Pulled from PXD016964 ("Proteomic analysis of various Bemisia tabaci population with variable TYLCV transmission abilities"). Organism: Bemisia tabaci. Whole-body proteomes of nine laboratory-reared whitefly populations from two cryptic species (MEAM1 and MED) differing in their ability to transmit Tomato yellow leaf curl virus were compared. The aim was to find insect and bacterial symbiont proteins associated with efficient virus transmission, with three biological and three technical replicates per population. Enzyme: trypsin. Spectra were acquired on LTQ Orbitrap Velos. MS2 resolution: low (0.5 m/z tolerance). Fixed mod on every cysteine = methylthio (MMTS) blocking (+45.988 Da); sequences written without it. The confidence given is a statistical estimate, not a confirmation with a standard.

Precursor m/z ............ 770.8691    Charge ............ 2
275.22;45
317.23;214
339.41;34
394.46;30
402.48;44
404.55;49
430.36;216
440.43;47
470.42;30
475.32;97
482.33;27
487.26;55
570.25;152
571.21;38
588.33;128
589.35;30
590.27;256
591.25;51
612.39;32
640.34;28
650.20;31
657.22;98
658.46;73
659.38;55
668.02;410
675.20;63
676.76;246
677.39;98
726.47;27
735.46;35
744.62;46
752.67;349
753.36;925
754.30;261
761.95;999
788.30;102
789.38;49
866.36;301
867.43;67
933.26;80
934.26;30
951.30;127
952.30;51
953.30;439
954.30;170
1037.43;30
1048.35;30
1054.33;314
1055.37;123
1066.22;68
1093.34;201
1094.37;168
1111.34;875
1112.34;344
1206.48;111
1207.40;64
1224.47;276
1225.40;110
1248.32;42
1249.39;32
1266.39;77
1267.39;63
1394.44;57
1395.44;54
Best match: GMQIGTSLYDAEGAK, very strong
Modified residues: none
Formula: C65H105N17O24S
Calculated mass: 1539.7239 Da
Mass error: -0.2 ppm
Backbone bonds with an ion: 11 of 14
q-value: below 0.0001
Peak annotations:
275.22	y(3)
317.23	b(3)
430.36	b(4)
475.32	y(5)
487.26	b(5)
570.25	b(6)-H2O
588.33	b(6)
589.35	b(6) isotope
590.27	y(6)
591.25	y(6) isotope
657.22	b(7)-H2O
668.02	y(13)-H2O²⁺
675.20	b(7)
676.76	y(13)²⁺
753.36	y(7)
754.30	y(7) isotope
761.95	precursor-H2O²⁺
788.30	b(8)
789.38	b(8) isotope
866.36	y(8)
867.43	y(8) isotope
933.26	b(9)-H2O
951.30	b(9)
952.30	b(9) isotope
953.30	y(9)
954.30	y(9) isotope
1037.43	y(10)-NH3
1048.35	b(10)-H2O
1054.33	y(10)
1055.37	y(10) isotope
1066.22	b(10)
1093.34	y(11)-H2O
1094.37	y(11)-H2O isotope
1111.34	y(11)
1112.34	y(11) isotope
1206.48	y(12)-H2O
1207.40	y(12)-H2O isotope
1224.47	y(12)
1225.40	y(12) isotope
1266.39	b(12)
1267.39	b(12) isotope
1394.44	b(14)
1395.44	b(14) isotope